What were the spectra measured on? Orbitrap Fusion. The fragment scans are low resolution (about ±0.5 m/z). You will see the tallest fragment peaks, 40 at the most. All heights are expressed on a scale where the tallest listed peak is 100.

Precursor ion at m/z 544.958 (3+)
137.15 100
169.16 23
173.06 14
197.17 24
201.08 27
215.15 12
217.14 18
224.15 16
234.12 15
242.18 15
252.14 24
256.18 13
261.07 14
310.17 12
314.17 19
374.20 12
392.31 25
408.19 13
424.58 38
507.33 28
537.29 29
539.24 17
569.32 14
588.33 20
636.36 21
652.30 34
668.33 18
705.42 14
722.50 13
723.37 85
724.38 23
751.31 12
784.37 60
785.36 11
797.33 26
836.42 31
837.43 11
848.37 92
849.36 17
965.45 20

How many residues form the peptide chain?
Peptide length = 14 residues.

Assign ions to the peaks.
* 256.18 = y2 +TK[+8.0142]
* 392.31 = y3 +K[+8.0142]
* 507.33 = y4 +D
* 636.36 = y5 +E
* 723.37 = y6 +S
* 836.42 = y7 +I
* 965.45 = y8 +E
* 224.15 = b2 +SK[+8.0142]
* 537.29 = b5 +AEL
* 668.33 = b6 +M
* 797.33 = b7 +E
* 137.15 = y1-H2O
* 705.42 = y12²⁺ or y6-H2O
* 539.24 = prec-H2O³⁺
* 724.38 = y6 iso1
* 837.43 = y7 iso1

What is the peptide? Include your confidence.
SK[+8.0142]AELMEISEDK[+8.0142]TK[+8.0142]
Chance of being right: 99%
Other possibilities: none

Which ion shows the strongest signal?
m/z 137.15 is identified as y1-H2O, representing the last residue (K), charge 1+ after loss of water.

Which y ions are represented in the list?
y2, y3, y4, y5, y6, y7 and y8.